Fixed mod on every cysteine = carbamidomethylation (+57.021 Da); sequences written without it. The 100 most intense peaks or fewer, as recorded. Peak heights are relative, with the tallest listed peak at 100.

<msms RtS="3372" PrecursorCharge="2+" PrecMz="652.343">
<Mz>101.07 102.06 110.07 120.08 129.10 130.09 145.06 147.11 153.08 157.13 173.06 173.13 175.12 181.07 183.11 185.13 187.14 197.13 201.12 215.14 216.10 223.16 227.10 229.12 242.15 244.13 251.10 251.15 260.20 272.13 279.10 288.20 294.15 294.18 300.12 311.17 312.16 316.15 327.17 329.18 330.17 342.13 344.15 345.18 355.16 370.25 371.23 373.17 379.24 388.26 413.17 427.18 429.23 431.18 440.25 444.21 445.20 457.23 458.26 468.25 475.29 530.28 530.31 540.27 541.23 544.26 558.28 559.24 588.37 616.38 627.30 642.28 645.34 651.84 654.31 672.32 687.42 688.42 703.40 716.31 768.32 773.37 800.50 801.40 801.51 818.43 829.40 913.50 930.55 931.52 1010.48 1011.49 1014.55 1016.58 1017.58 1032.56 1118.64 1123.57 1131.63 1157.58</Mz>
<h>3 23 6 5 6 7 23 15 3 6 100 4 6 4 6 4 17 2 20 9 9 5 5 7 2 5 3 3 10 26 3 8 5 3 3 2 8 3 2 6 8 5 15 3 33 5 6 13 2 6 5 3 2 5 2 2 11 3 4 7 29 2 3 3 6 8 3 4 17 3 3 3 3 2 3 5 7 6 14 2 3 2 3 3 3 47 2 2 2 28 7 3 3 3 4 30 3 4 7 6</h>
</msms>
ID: (carb)-EVTLDDISQIK
Confidence: secure, 99%
Other contenders: none
Modified residues: carbamylation on the N-terminus
Calculated mass: 1302.6667 Da
Protein match: Titin (TTN, Q8WZ42)
Location: 12561-12571
Order taken from the database: none
Fragment annotation:
m/z 101.07: Q immonium
m/z 102.06: E immonium
m/z 129.10: y1-H2O
m/z 130.09: y1-NH3
m/z 145.06: a1
m/z 147.11: y1
m/z 173.06: b1
m/z 173.13: int. VT-CO
m/z 183.11: int. VT-H2O
m/z 187.14: int. TL-CO
m/z 197.13: int. TL-H2O
m/z 201.12: int. VT
m/z 215.14: int. TL
m/z 216.10: int. SQ
m/z 229.12: int. LD
m/z 242.15: int. QI
m/z 244.13: a2
m/z 260.20: y2
m/z 272.13: b2
m/z 311.17: int. ISQ-H2O
m/z 312.16: int. TLD-H2O
m/z 316.15: int. DIS
m/z 329.18: int. ISQ
m/z 330.17: int. TLD
m/z 344.15: int. LDD
m/z 345.18: a3
m/z 355.16: b3-H2O
m/z 370.25: y3-H2O
m/z 371.23: y3-NH3
m/z 373.17: b3
m/z 388.26: y3
m/z 429.23: int. VTLD
m/z 431.18: int. DDIS
m/z 444.21: int. DISQ
m/z 445.20: int. TLDD
m/z 457.23: int. LDDI
m/z 458.26: y4-NH3
m/z 468.25: b4-H2O
m/z 475.29: y4
m/z 588.37: y5
m/z 703.40: y6
m/z 716.31: b6
m/z 801.40: y7-NH3
m/z 818.43: y7
m/z 829.40: b7
m/z 913.50: y8-H2O
m/z 931.52: y8
m/z 1014.55: y9-H2O
m/z 1032.56: y9
m/z 1131.63: y10
m/z 1157.58: b10

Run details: Biological source: Homo sapiens. The sample: clinical group: histologically normal; time: adult; material: heart; extract: basic reversed-phase peptide fractionation; method: basic reversed-phase fractionation, LTQ Orbitrap Velos; fraction: 20. Digestion protease: trypsin. Tandem mass spectra were obtained by HCD.